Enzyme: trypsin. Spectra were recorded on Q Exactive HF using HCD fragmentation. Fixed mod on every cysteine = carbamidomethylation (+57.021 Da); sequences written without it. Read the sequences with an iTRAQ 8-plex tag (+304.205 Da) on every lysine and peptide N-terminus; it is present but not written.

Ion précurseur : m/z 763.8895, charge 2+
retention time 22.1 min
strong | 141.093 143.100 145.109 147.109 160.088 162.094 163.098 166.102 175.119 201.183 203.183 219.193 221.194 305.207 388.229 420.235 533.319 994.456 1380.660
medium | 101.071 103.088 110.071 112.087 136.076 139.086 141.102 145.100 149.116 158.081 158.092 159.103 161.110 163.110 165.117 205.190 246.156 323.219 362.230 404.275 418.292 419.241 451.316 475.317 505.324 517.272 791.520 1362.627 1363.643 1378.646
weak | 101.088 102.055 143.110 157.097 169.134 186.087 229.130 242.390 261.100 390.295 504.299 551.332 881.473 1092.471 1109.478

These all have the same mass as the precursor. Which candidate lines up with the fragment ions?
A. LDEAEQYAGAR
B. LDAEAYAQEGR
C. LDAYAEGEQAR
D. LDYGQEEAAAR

The answer is D. Series b and y, matched ions: 6 for A, 5 for B, 6 for C and 9 for D.

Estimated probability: 99%
Peak annotations: 101.071 imm(Q) | 102.055 imm(E) | 112.087 imm(R-NH3) | 136.076 imm(Y) | 158.092 y1-NH3+ | 175.119 y1+ | 229.130 y2-NH3+ | 246.156 y2+ | 388.229 y4+ | 390.295 a1+ | 418.292 b1+ | 505.324 a2+ | 517.272 y5+ | 533.319 b2+ | 881.473 b5+ | 994.456 y9+ | 1092.471 y10-NH3+ | 1109.478 y10+